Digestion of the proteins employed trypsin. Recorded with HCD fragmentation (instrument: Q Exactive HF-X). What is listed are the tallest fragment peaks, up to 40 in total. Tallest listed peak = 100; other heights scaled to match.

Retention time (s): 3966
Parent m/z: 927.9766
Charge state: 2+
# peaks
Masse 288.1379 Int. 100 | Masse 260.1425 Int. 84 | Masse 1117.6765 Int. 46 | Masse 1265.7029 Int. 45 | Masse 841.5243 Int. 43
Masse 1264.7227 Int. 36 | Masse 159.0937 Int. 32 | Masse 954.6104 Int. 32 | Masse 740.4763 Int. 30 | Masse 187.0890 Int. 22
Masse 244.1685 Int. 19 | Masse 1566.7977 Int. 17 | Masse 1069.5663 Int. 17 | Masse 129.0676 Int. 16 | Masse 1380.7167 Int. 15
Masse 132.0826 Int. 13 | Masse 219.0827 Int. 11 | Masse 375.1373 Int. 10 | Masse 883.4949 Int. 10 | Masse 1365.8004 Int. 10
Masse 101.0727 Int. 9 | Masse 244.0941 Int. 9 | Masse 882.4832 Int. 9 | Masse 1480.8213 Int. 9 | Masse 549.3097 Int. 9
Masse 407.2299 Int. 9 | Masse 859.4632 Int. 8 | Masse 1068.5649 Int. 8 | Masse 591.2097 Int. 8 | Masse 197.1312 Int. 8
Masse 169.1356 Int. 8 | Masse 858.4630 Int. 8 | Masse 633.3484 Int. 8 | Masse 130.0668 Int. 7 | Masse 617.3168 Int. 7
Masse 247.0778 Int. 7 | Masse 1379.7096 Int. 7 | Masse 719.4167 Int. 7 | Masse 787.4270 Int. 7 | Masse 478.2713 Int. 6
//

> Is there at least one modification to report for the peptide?
None to report.

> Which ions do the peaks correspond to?
740.48 is y6; 841.52 is y7; 954.61 is y8; 1117.68 is y9; 1365.80 is y11; 1480.82 is y12; 247.08 is b2; 375.14 is b3; 591.21 is b5; 219.08 is a2; 101.07 is imm. Q

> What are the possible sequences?
DMQDTFYITPEILLR
Match confidence: very likely
Looks chimeric with: TWWDPVWYAVAAYPK/2 at m/z 926.97, with 244.17 is y2; 288.14 is b2; 478.27 is y4; 549.31 is y5; 719.42 is y7; 882.48 is y8; 1068.56 is y9; 1379.71 is y12